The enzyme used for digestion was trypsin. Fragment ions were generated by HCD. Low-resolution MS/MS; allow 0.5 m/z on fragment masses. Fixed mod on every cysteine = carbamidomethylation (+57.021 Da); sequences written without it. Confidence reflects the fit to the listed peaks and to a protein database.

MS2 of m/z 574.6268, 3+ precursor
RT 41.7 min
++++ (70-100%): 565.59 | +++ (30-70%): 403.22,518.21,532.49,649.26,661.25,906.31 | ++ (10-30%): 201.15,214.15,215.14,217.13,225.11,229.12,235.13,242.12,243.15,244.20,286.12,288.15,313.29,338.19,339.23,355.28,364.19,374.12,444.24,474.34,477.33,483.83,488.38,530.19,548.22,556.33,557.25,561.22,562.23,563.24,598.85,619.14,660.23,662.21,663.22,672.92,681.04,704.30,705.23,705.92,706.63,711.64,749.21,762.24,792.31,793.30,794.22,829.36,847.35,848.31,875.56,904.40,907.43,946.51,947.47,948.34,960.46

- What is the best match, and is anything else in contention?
    GEIPEHIAIIMDGNGR (prob. 0.99)

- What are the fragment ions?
  214.15,y2-H2O+
403.22,y4+
518.21,y5+
530.19,y10++
598.85,y11++
649.26,y6+
660.23,b12++
762.24,y7+
829.36,b8-H2O+
847.35,b8+
848.31,b8+ iso1
946.51,y9+
947.47,y9+ iso1
960.46,b9+